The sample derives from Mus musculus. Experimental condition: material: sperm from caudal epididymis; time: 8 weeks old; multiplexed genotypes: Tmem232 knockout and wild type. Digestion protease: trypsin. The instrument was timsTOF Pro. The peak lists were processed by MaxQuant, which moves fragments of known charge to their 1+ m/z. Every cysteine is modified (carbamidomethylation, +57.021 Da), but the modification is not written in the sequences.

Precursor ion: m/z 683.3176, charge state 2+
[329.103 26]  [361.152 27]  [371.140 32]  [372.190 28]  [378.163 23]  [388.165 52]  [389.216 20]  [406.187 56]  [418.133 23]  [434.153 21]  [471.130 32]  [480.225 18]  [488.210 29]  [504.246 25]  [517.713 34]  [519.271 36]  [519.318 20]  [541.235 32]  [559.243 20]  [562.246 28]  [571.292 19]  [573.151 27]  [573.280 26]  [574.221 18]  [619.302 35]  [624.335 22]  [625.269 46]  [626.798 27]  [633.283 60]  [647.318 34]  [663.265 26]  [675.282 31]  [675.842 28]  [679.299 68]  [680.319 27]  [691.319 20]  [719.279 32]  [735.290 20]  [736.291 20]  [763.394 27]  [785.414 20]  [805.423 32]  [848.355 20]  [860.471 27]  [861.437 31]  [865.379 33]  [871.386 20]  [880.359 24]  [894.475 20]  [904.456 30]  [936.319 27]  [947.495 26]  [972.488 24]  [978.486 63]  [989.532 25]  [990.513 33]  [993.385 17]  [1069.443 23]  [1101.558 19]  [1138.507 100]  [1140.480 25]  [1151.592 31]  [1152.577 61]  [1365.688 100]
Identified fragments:
* 406.187 = y(4)+
* 519.271 = y(5)+
* 679.299 = y(6)+
* 865.379 = y(7)+
* 978.486 = y(8)+
* 1138.507 = y(9)+
* 388.165 = b(3)+
* 848.355 = y(7)-NH3+
* 625.269 = y(10)-NH3++
* 371.140 = b(3)-NH3+
* 361.152 = int. CLS
* 573.280 = int. LWCL
Candidates, best first:
1. VQCLWCLSDGK (firm, 99%)
Modified residues: only the fixed ones; Chemical formula: C58H92N16O18S2; Backbone bonds with an ion: 6 of 10; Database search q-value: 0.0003; Source protein: WD repeat-containing protein 26 (Wdr26, Q8C6G8); Location: 468-478; Protein's organism: Mus musculus; Neutral mass: 1364.621 Da; Order not fixed by the main ion series: V1-Q2, S8-K11